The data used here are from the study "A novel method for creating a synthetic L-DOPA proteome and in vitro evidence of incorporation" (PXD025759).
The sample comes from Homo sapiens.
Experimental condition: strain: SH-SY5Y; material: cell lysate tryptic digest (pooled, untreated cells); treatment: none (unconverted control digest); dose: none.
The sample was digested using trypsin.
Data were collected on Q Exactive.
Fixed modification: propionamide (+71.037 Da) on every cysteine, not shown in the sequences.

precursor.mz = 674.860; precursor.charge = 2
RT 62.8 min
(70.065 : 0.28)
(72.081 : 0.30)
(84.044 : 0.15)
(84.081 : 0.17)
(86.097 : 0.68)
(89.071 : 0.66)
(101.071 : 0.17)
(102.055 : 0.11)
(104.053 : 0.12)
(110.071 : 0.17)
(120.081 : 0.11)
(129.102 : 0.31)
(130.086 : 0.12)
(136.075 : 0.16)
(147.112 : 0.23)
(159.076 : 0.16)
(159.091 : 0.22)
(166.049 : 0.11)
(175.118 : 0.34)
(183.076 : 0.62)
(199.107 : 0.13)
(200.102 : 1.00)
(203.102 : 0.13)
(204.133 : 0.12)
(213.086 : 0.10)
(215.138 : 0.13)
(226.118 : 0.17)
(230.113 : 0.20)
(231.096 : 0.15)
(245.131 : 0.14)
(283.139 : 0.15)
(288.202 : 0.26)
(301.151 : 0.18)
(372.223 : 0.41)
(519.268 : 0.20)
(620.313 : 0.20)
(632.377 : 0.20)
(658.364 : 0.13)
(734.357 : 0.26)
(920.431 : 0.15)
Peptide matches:
  TGAELVTCGSVLK (confidence 90%)
Formula: C57H101N15O20S
Calculated monoisotopic mass: 1347.7068 Da
Explained intensity: 25%
Bond coverage: 3 of 12
Protein: Stromal cell-derived factor 2-like protein 1 (SDF2L1, Q9HCN8)
Location: 31-43
Order not shown by the fragments: T1-G2, E4-L12
Peak identities:
147.112: y1+
159.076: b2+
230.113: b3+
129.102: y1-H2O+
130.086: y1-NH3+
72.081: immonium V
84.044: immonium E-H2O
84.081: immonium K-NH3
86.097: immonium L/I
102.055: immonium E
Probable co-eluting peptide: AQTEWNTGTWR/2 at m/z 675.31, with y1+ 175.118, b2+ 200.102, b3+ 301.151, y4+ 519.268, y5+ 620.313, y6+ 734.357